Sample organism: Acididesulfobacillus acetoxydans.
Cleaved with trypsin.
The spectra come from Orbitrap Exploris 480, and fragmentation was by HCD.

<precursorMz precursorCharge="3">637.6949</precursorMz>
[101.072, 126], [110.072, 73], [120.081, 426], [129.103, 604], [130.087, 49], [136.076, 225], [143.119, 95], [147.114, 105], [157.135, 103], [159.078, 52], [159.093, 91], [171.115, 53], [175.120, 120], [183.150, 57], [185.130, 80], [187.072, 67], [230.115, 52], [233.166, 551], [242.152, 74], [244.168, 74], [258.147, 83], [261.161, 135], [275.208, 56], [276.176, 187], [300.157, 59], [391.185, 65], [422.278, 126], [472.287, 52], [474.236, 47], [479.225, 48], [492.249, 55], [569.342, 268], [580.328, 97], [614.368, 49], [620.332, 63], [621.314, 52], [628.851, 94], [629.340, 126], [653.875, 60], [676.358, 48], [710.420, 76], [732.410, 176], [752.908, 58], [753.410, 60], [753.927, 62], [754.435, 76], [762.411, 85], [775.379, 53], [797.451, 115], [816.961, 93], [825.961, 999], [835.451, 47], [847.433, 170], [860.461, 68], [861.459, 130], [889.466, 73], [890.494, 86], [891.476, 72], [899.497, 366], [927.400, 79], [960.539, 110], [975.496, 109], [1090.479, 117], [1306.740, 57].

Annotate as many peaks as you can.
y1+ +K at 147.114, y3+ +DE at 391.185, y8+ at 960.539, y11+ +AFK at 1306.740, y11++ at 653.875, y12++ +L at 710.420, y13++ +S at 753.927, y14++ +S at 797.451, y15++ +G at 825.961, y16++ +F at 899.497, b2+ +LF at 261.161, b5+ +GSS at 492.249, y1-H2O+ at 129.103, y1-NH3+ at 130.087, y2-H2O+ at 258.147, y15-H2O++ at 816.961, y16-H2O++ at 890.494, b5-H2O+ at 474.236, a2+ at 233.166, int(LA-CO) at 157.135, int(LA) at 185.130, F immonium at 120.081, y13++ iso1 at 754.435

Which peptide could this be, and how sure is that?
LFGSSLAFKAEKLKDEK, 99%

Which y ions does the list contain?
y1, y3, y8, y11, y12, y13, y14, y15 and y16.

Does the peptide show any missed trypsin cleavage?
It contains 3, located after K9, K12 and K14.